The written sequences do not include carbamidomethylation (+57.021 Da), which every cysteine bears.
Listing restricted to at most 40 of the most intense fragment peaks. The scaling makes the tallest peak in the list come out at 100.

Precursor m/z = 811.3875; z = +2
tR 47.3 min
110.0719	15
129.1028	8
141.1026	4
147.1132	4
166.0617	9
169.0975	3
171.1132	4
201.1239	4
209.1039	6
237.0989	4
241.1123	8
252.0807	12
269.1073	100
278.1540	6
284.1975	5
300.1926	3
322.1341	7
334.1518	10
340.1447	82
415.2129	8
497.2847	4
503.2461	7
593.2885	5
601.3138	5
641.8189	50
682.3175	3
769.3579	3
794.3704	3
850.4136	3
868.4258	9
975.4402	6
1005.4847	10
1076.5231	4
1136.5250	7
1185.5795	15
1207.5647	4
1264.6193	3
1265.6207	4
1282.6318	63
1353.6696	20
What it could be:
1. MHAPPINMESVHMK: 99%
Modified residues: none
Chemical formula: C69H112N20O19S3
Calculated monoisotopic mass: 1620.7575 Da
Intensity explained: 81%
Protein: Coatomer subunit delta (ARCN1, P48444)
Location: 264-277
Neutral mass: 1620.760 Da
Stretches of unproven order: M1-H2, P5-I6, N7-E9, S10-V11
Peak identities:
110.0719	immonium H
129.1028	y1-H2O
141.1026	int. AP-CO
147.1132	y1
169.0975	int. AP
209.1039	int. HA
241.1123	a2
269.1073	b2
278.1540	y2
322.1341	b3-H2O
340.1447	b3
415.2129	y3
593.2885	y10^2
601.3138	y5
641.8189	y11^2
975.4402	y8
1185.5795	y10
1207.5647	b11
1264.6193	y11-H2O
1265.6207	y11-H2O isotope
1282.6318	y11
1353.6696	y12

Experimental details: The material is from Homo sapiens. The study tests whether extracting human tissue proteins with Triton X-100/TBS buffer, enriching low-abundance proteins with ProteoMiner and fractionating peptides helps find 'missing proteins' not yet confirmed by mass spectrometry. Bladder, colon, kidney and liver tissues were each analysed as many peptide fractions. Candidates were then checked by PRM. Sample details: material: bladder tissue; method: LC-MS/MS, Q Exactive HF. Protein cleavage by trypsin. Peptide fragmentation: HCD.